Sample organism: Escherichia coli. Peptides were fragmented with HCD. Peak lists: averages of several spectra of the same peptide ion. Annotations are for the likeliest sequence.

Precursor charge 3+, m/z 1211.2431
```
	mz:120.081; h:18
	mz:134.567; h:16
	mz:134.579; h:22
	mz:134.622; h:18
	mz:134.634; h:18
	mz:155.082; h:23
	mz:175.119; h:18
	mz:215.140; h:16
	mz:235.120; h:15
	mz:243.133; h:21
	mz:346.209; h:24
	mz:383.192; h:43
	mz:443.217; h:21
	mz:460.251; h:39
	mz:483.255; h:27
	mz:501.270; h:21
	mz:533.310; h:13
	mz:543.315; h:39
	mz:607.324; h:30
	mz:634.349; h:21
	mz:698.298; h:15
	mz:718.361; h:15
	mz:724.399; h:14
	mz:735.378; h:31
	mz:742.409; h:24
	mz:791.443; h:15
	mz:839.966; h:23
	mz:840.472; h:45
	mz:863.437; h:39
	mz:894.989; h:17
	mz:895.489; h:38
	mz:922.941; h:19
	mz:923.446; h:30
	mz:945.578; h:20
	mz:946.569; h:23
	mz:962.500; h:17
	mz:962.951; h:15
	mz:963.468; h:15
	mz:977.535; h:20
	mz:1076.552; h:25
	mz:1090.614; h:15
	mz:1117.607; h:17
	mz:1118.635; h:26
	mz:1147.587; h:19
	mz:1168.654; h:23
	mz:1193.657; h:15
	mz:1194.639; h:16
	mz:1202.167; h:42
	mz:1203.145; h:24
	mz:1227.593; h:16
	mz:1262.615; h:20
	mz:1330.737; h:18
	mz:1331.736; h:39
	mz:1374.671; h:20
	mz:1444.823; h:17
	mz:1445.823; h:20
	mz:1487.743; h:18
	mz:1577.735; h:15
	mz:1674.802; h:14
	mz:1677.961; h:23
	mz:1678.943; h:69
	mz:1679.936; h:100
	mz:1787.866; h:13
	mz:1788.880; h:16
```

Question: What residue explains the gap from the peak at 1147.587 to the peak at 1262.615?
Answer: gap=115.028; residue=aspartate (D); residue mass=115.027

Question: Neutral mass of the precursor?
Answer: Neutral mass: 3630.707 Da; formula: (m/z − 1.00728) × 3.

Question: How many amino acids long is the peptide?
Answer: Peptide length = 33 residues.

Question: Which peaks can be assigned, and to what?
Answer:
120.08 Imm-F
215.14 a2
243.13 b2
346.21 y3
383.19 int PGID
443.22 b4
460.25 y4
607.32 y5
718.36 y6-NH3
735.38 y6
863.44 y7
922.94 y17 2+
923.45 y17 2+ isotope
962.50 y8
962.95 b18-NH3 2+
963.47 b18-NH3 2+ isotope
1076.55 y9
1147.59 y10
1227.59 b11
1262.62 y11
1374.67 b12
1487.74 b13
1577.74 y14
1787.87 b16
1788.88 b16 isotope

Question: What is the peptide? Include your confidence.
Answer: LEEAIDAAREEFLADNPGIDAEDANVQQFNAQK, probability 0.99

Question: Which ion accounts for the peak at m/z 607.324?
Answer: The signal at m/z 607.324 is annotated y5: the last 5 residues (FNAQK), charge 1+.